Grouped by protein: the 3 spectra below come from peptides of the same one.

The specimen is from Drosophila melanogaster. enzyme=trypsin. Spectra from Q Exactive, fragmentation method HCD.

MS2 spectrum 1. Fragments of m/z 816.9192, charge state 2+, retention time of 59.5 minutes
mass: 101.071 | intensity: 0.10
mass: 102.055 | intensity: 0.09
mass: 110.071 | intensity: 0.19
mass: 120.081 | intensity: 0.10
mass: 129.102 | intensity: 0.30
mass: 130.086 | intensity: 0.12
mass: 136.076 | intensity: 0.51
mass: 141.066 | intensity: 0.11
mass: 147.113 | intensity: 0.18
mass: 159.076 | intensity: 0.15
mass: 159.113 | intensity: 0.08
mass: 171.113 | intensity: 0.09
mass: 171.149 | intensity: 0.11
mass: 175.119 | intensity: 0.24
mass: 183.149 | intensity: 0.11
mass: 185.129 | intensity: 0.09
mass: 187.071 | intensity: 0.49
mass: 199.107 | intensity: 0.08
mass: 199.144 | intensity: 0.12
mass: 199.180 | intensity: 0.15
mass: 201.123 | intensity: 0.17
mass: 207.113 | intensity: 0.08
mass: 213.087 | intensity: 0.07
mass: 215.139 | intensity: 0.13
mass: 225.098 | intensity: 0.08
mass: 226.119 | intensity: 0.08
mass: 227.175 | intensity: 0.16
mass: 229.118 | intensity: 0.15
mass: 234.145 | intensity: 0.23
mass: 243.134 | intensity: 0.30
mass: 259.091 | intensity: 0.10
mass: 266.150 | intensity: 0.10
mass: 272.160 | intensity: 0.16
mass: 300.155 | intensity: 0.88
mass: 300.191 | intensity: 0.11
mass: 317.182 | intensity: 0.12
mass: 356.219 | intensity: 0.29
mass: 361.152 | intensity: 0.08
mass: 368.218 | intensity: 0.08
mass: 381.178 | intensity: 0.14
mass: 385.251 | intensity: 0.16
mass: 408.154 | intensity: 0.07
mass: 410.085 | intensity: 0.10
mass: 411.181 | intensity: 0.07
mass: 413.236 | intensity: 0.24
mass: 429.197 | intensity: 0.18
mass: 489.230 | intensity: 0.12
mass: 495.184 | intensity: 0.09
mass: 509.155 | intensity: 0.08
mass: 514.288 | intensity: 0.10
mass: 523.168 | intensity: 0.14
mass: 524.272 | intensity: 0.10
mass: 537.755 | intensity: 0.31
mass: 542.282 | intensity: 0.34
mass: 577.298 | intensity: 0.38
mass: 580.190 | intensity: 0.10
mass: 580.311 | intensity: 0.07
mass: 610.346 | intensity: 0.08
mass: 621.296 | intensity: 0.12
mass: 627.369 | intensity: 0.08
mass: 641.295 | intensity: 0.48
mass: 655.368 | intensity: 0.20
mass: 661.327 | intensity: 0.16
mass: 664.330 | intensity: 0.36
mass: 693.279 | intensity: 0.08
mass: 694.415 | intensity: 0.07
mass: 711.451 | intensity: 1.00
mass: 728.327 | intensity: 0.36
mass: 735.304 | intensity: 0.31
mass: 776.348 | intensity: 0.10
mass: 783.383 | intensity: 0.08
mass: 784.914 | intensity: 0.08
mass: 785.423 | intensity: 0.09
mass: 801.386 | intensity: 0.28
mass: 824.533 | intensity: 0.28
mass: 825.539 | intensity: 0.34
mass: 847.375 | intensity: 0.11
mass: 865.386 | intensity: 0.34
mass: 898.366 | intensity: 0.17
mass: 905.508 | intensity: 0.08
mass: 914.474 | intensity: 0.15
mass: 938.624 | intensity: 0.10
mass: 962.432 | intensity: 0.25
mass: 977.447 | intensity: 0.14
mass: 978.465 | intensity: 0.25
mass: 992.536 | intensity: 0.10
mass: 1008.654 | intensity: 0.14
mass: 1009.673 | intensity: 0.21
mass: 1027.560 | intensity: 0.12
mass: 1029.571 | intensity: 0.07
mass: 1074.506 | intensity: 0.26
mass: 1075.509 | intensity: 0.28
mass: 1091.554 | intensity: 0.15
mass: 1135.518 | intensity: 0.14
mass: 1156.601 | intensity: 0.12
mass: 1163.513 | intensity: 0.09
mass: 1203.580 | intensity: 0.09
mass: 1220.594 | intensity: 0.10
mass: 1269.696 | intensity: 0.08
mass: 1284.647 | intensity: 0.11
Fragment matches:
mz,ion
147.113,y1+
234.145,y2+
381.178,y3+
641.295,y5+
728.327,y6+
865.386,y7+
978.465,y8+
1091.554,y9+
1220.594,y10+
187.071,b2+
300.155,b3+
413.236,b4+
542.282,b5+
655.368,b6+
905.508,b8+
992.536,b9+
129.102,y1-H2O+
130.086,y1-NH3+
317.182,y3-CH4SO+
577.298,y5-CH4SO+
664.330,y6-CH4SO+
801.386,y7-CH4SO+
847.375,y7-H2O+
914.474,y8-CH4SO+
1027.560,y9-CH4SO+
1156.601,y10-CH4SO+
1203.580,y10-NH3+
524.272,b5-H2O+
159.076,a2+
272.160,a3+
514.288,a5+
627.369,a6+
784.914,precursor-CH4SO++
356.219,EIL internal
102.055,imm. E
110.071,imm. H
136.076,imm. Y
785.423,precursor-CH4SO++ 13C
Sequence: GEILELIHSPYM(ox)SK 99%

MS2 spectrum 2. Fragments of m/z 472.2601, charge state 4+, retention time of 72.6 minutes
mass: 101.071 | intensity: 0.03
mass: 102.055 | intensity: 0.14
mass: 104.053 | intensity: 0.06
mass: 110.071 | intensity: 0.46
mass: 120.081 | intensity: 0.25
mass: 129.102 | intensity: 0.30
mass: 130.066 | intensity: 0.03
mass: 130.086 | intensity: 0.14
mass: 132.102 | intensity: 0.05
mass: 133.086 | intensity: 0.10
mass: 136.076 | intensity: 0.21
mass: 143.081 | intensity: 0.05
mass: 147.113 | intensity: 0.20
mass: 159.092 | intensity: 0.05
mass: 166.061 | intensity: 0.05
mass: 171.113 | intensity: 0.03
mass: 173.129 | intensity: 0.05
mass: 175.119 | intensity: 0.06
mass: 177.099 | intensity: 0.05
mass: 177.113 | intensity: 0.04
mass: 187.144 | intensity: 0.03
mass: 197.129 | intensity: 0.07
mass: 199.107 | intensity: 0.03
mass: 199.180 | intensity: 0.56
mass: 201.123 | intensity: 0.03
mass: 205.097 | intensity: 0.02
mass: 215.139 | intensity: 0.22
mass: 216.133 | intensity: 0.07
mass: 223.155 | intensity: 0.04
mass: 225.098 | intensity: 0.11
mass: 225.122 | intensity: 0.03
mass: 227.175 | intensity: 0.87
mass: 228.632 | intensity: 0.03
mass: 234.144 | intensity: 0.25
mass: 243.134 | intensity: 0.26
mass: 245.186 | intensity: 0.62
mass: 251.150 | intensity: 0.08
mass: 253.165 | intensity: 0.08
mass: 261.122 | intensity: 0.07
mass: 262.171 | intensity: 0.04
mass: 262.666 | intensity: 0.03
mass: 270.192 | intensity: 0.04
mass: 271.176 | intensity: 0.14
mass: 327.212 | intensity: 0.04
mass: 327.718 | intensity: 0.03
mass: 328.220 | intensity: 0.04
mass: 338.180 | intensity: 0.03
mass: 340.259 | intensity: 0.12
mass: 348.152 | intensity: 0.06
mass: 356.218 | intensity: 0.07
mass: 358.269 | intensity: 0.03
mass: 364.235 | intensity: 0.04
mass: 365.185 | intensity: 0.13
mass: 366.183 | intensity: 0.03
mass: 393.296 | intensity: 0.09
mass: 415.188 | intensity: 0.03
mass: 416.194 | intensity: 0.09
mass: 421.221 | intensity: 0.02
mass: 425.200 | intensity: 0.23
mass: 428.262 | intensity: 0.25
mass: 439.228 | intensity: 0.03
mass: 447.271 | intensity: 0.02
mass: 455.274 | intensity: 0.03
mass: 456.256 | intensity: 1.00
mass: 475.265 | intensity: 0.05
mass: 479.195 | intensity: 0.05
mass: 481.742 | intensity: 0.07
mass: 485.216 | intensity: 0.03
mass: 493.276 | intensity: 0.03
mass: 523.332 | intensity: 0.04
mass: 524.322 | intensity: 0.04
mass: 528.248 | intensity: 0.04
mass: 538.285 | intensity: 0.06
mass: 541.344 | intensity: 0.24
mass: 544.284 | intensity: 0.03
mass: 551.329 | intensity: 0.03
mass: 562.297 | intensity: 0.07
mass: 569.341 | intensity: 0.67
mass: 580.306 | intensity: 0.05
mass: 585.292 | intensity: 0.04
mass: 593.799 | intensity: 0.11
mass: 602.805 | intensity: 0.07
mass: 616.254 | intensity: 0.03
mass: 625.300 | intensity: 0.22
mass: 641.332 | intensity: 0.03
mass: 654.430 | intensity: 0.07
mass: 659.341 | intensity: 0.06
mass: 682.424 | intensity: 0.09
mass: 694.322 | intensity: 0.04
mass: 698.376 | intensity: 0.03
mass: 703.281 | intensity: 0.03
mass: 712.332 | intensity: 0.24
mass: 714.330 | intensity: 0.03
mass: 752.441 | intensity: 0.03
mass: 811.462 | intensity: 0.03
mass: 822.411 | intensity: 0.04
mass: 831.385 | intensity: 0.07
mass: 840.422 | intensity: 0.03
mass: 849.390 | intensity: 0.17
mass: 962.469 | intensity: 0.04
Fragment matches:
mz,ion
147.113,y1+
234.144,y2+
365.185,y3+
528.248,y4+
625.300,y5+
712.332,y6+
849.390,y7+
425.200,y7++
962.469,y8+
481.742,y8++
538.285,y9++
602.805,y10++
659.341,y11++
270.192,b2+
327.212,b3+
456.256,b4+
228.632,b4++
569.341,b5+
682.424,b6+
811.462,b7+
129.102,y1-H2O+
130.086,y1-NH3+
216.133,y2-H2O+
694.322,y6-H2O+
831.385,y7-H2O+
416.194,y7-H2O++
593.799,y10-H2O++
253.165,b2-NH3+
439.228,b4-NH3+
551.329,b5-H2O+
428.262,a4+
541.344,a5+
654.430,a6+
199.180,IL-CO internal
215.139,EI-CO internal
223.155,IH-CO internal
225.098,HS internal
225.122,EI-H2O internal
227.175,IL internal
243.134,EI internal
251.150,IH internal
261.122,PY internal
338.180,IHS internal
348.152,SPY internal
356.218,EIL internal
364.235,LIH internal
479.195,SPYM internal
485.216,HSPY internal
493.276,ELIH internal
102.055,imm. E
104.053,imm. M
110.071,imm. H
136.076,imm. Y
Sequence: LRGEILELIHSPYMSK 99%

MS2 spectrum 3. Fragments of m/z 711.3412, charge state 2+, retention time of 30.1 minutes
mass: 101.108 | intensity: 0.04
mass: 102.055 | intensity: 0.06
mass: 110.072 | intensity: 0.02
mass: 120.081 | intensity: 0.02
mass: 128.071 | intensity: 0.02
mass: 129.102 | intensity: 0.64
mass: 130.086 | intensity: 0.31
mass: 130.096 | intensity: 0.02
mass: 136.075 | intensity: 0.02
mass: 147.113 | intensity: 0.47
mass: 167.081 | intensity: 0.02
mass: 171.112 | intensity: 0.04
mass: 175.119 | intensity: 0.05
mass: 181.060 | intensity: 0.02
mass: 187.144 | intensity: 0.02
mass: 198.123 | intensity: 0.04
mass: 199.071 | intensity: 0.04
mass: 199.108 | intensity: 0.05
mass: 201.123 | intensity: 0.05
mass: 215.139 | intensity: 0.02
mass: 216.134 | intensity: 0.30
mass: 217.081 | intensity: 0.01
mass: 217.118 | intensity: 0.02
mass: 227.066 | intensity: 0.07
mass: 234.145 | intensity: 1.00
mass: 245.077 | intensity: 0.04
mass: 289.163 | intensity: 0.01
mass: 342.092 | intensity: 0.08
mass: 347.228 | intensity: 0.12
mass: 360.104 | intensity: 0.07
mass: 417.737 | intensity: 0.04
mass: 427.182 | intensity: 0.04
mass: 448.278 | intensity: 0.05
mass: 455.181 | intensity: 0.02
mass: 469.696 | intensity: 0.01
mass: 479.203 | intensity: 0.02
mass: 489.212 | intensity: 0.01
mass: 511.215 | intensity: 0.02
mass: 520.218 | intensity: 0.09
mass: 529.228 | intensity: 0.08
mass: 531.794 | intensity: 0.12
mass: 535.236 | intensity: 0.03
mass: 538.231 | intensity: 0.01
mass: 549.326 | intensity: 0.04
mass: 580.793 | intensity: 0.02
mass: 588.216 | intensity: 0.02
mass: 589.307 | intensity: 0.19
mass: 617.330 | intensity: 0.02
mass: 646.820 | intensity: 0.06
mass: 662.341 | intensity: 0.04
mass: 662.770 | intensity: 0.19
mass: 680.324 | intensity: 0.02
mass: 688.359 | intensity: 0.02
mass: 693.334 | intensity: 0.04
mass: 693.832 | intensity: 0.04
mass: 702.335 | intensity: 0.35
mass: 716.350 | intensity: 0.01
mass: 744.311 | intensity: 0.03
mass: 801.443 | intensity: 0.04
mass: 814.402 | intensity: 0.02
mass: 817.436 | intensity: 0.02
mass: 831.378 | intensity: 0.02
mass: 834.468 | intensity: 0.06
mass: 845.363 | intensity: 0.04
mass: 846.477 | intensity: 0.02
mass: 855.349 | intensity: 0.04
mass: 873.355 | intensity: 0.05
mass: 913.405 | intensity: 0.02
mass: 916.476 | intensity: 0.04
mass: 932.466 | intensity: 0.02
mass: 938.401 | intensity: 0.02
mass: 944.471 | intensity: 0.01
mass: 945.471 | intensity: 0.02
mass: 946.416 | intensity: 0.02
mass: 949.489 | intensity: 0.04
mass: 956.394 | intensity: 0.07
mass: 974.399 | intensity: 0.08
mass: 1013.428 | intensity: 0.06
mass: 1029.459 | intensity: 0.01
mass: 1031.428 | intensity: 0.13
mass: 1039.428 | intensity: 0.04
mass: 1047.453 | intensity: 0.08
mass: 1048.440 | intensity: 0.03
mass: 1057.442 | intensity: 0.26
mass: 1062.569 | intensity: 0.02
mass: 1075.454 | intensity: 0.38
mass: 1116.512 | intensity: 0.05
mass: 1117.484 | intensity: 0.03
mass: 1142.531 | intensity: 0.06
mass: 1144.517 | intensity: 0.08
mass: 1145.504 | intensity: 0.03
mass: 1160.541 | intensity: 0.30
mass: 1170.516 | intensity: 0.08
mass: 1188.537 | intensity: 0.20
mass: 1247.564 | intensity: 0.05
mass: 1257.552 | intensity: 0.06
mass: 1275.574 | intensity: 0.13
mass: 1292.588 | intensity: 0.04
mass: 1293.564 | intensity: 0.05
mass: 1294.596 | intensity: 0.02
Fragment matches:
mz,ion
147.113,y1+
234.145,y2+
347.228,y3+
448.278,y4+
549.326,y5+
834.468,y7+
417.737,y7++
949.489,y8+
1062.569,y9+
531.794,y9++
589.307,y10++
646.820,y11++
245.077,b2+
360.104,b3+
588.216,b5+
744.311,b6+
873.355,b7+
974.399,b8+
1075.454,b9+
538.231,b9++
1188.537,b10+
1275.574,b11+
129.102,y1-H2O+
130.086,y1-NH3+
216.134,y2-H2O+
217.118,y2-NH3+
817.436,y7-NH3+
932.466,y8-NH3+
580.793,y10-NH3++
227.066,b2-H2O+
342.092,b3-H2O+
455.181,b4-H2O+
855.349,b7-H2O+
956.394,b8-H2O+
1057.442,b9-H2O+
529.228,b9-H2O++
1170.516,b10-H2O+
1257.552,b11-H2O+
102.055,a1+
217.081,a2+
845.363,a7+
946.416,a8+
1047.453,a9+
1160.541,a10+
702.335,precursor-H2O++
187.144,TI-CO internal
201.123,IS internal
215.139,TI internal
101.108,imm. K
Sequence: EDDLDRETTISK 99%

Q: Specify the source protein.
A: Zinc finger protein ZIPIC (ZIPIC, Q9VAB8).

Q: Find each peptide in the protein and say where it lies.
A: LRGEILELIHSPYMSK (71-86), GEILELIHSPYMSK (73-86), EDDLDRETTISK (95-106).

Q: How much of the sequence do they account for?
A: Covered: 28 of 457 residues = 6%.